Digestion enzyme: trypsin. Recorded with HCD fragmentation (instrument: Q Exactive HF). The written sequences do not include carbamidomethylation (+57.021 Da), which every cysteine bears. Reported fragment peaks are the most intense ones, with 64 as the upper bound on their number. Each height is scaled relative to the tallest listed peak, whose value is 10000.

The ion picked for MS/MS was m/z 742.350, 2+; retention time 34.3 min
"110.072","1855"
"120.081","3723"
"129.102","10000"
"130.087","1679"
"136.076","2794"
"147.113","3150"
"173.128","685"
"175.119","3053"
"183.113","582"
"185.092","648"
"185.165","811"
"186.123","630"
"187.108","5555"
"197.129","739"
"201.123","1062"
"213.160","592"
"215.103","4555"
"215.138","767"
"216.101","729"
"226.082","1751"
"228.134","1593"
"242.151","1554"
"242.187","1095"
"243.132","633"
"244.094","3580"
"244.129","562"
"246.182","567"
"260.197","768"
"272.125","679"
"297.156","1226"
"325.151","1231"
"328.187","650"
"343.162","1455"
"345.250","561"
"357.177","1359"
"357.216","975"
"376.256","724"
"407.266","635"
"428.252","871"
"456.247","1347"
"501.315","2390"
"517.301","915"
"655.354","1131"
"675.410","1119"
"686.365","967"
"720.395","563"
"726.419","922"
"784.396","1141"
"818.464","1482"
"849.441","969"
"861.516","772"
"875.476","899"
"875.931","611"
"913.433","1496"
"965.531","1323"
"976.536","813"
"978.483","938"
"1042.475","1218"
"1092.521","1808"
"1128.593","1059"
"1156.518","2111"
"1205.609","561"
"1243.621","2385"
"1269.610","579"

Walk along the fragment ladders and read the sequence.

Since the precursor at m/z 742.350 has charge 2+, its neutral mass is 1482.685 Da.

y-ion ladder, read starting at the C-terminus, from H2O plus a proton (19.018):
y1 147.113: +128.095 = K
y2 260.197: +113.084 = L/I
y3 407.266: +147.069 = F
y5 655.354: +248.088 = tentatively M(+15.99) + T, order unknown
y6 784.396: +129.042 = E
y7 913.433: +129.037 = E
y8 1042.475: +129.042 = E
y9 1156.518: +114.043 = N
y10 1269.610: +113.092 = L/I
Delta (MH+ - last y): 214.08 = tentatively D + V, order unknown

From the N-terminus, the b series, with one proton (1.007) as its origin:
b2 215.103: +214.096 = tentatively D + V, order unknown
b3 328.187: +113.084 = L/I

Reading, N- to C-terminus: [214.096]LNEEE[248.088]FLK (unresolved stretches are given as masses). L is written for L/I.

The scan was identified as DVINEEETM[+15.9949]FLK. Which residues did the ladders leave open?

Gap 214.096 -> DV (214.095)
Gap 248.088 -> TM[+15.9949] (248.083)
The peptide's calculated mass is 1482.691 Da.

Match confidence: 0.99
What each peak is:
120.081: immonium F
129.102: y1-H2O
130.087: y1-NH3
147.113: y1
187.108: a2
215.103: b2
260.197: y2
328.187: b3
357.177: int INE
407.266: y3
456.247: int VINE
655.354: y5
720.395: y6-CH4SO
784.396: y6
849.441: y7-CH4SO
913.433: y7
978.483: y8-CH4SO
1042.475: y8
1092.521: y9-CH4SO
1156.518: y9
1205.609: y10-CH4SO
1269.610: y10
Looks chimeric with: LKDYFSTIGDVVK (2+, m/z 742.91): b2 242.187, y2 246.182, y3 345.250, b3 357.216, y5 517.301, y8 818.464, y9 965.531, y10 1128.593, y11 1243.621